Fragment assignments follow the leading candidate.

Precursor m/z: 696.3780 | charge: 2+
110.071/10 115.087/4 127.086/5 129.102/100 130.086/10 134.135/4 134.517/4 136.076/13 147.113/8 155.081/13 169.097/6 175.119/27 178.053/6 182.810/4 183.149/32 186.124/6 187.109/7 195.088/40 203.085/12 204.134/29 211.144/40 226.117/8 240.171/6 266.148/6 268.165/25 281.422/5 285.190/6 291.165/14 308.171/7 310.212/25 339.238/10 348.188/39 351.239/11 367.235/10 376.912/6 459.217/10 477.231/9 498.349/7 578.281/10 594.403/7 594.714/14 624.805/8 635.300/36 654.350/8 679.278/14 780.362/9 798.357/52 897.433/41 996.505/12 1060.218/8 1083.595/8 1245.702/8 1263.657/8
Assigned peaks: y1 +K(+57.02) 204.134; y2 +S 291.165; y3 +G 348.188; y4 +E 477.231; y5 +T 578.281; y6 +G 635.300; y7 +Y 798.357; y8 +V 897.433; y9 +V 996.505; y12 +GPL 1263.657; b2 +KG 186.124; b6 594.403; y1-17 187.109; y4-18 459.217; y7-18 780.362; b2-17 169.097; b3-17 266.148; b11-18 1083.595; int(GPL) 268.165; int(PLV) 310.212; int(GPLV) 367.235; imm Y 136.076
Best match: KGPLVVYGTEGSK(+57.02), 50%; alternatively KGPLVVYGTE(+57.02)GSK, 20%; alternatively other, 30%
Neutral mass: 1390.741 Da

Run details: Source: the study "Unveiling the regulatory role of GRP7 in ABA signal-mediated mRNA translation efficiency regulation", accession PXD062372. Species sampled: Arabidopsis thaliana. enzyme=trypsin. The data were collected using HCD fragmentation.